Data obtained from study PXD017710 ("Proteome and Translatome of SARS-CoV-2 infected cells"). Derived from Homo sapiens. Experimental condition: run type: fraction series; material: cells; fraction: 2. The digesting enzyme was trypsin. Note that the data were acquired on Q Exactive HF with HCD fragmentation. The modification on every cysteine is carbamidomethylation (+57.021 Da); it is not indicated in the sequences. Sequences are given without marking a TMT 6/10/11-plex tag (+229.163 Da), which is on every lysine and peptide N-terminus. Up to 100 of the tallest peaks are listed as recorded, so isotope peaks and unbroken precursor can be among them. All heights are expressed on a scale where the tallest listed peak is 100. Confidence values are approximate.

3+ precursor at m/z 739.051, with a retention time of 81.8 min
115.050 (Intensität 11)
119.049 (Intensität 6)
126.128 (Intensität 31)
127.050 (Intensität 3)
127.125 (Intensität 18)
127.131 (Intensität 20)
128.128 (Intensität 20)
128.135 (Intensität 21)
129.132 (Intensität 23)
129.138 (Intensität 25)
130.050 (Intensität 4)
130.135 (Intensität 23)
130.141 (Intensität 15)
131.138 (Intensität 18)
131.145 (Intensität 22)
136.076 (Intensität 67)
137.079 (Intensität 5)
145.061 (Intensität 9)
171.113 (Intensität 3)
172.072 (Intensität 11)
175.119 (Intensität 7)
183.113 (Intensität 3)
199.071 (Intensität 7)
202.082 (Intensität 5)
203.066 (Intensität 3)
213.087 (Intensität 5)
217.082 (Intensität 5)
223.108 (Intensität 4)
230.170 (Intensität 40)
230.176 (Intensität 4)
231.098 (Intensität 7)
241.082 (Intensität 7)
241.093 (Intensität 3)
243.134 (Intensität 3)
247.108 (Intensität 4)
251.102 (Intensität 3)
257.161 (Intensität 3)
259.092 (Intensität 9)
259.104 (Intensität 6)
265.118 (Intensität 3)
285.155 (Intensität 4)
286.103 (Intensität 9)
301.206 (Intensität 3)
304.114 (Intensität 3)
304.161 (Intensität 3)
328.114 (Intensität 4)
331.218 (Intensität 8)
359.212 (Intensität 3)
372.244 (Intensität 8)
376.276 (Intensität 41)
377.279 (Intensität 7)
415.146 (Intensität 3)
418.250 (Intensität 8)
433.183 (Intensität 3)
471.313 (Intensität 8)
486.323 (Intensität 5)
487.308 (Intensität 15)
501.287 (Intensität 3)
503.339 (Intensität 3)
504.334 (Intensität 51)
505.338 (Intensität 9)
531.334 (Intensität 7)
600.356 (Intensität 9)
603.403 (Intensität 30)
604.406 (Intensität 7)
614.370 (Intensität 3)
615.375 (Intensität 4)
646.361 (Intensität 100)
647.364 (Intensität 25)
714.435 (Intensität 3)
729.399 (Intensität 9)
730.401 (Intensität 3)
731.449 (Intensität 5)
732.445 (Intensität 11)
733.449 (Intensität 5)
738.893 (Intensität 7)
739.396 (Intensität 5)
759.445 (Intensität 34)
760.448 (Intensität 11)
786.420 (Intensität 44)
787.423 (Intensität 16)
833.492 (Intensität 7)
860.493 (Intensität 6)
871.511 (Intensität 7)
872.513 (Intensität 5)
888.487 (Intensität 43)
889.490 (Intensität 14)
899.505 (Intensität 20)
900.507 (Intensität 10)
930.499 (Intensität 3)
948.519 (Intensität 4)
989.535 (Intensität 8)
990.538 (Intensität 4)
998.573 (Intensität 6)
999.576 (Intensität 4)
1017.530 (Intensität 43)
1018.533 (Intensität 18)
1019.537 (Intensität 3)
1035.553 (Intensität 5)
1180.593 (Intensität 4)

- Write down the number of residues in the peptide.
  It contains 15 residues.

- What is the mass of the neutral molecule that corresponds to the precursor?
  The calculation (m/z − 1.00728) × 3 returns 2214.131 Da.

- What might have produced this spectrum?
  TSLDIEEYSDTEVQK (firm)

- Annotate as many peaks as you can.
  reporter ion at 126.13 | reporter ion at 127.13 | reporter ion at 127.13 | reporter ion at 128.13 | reporter ion at 128.14 | reporter ion at 129.13 | reporter ion at 129.14 | reporter ion at 130.14 | reporter ion at 130.14 | reporter ion at 131.14 | reporter ion at 131.15 | Imm-Y at 136.08 | Imm-Y isotope at 137.08 | internal DT-H2O at 199.07 | internal SD at 203.07 | internal TE-H2O at 213.09 | internal DT at 217.08 | internal YS-CO at 223.11 | tag ion at 230.17 | internal TE at 231.10 | internal EE-H2O at 241.08 | internal IE at 243.13 | internal YS at 251.10 | internal EE at 259.09 | internal SDT-H2O at 286.10 | internal SDT at 304.11 | b1 at 331.22 | y1 at 376.28 | y1 isotope at 377.28 | b2 at 418.25 | y2-H2O at 486.32 | y2-NH3 at 487.31 | a3 at 503.34 | y2 at 504.33 | y2 isotope at 505.34 | b3 at 531.33 | y3 at 603.40 | y3 isotope at 604.41 | b4 at 646.36 | b4 isotope at 647.36 | y4-H2O at 714.44 | a5 at 731.45 | y4 at 732.45 | y4 isotope at 733.45 | b5 at 759.45 | b5 isotope at 760.45 | y5 at 833.49 | a6 at 860.49 | b6 at 888.49 | b6 isotope at 889.49 | y6 at 948.52 | a7 at 989.54 | a7 isotope at 990.54 | b7 at 1017.53 | b7 isotope at 1018.53 | b7 2nd isotope at 1019.54 | y7 at 1035.55 | b8 at 1180.59

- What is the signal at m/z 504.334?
  The peak at m/z 504.334 is assigned to y2, which represents the last 2 residues (QK), charge 1+.

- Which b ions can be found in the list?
  b1, b2, b3, b4, b5, b6, b7 and b8.